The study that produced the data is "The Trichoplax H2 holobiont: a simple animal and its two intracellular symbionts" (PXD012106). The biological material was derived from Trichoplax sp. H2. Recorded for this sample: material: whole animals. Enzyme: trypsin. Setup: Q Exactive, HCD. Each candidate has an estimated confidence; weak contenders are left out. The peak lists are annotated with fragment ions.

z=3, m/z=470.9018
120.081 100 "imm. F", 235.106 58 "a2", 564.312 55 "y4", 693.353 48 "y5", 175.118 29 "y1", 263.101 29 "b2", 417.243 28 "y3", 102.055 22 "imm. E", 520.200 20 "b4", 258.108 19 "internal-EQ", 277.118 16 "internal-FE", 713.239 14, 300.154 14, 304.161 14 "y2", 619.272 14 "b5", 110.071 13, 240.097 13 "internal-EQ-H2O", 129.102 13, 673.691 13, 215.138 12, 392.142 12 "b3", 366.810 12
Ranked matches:
1. DFEQVVEFIER (0.99)
Chemical formula: C64H95N15O21; Monoisotopic mass: 1409.6827 Da; Order not shown by the fragments: D1-F2